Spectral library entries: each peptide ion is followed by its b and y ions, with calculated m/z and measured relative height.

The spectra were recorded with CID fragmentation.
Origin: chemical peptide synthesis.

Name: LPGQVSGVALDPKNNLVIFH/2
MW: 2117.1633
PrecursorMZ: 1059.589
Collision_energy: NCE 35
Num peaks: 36
303.145 1 y2
396.224 1 b4
416.229 5 y3
495.293 4 b5
515.298 2 y4
582.325 2 b6
628.382 1 y5
639.346 2 b7
738.414 10 b8
742.425 2 y6
809.452 11 b9
812.446 2 y15^2
851.978 2 b17^2
856.468 3 y7
861.981 1 y16^2
908.520 2 b18^2
922.536 9 b10
926.010 6 y17^2
954.521 21 y18^2
982.054 7 b19^2
984.562 1 y8
1003.047 5 y19^2
1037.563 67 b11
1081.615 100 y9
1196.642 11 y10
1262.710 1 b13
1309.726 6 y11
1380.763 14 y12
1479.832 2 y13
1536.853 3 y14
1603.880 2 b16
1623.885 6 y15
1702.949 6 b17
1722.954 1 y16
1816.033 6 b18
1963.101 2 b19

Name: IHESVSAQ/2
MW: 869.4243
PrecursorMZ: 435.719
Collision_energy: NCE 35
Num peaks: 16
147.076 55 y1
218.114 24 y2
234.116 1 b4^2
251.150 5 b2
305.146 33 y3
327.166 1 b6^2
362.685 9 b7^2
379.177 4 y7^2
380.193 4 b3
404.214 11 y4
467.225 3 b4
491.246 2 y5
566.293 52 b5
620.289 6 y6
653.325 31 b6
724.362 100 b7

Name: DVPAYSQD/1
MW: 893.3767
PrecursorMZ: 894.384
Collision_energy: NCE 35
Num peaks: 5
512.199 5 y4
546.256 11 b5
633.288 5 b6
680.289 100 y6
761.346 10 b7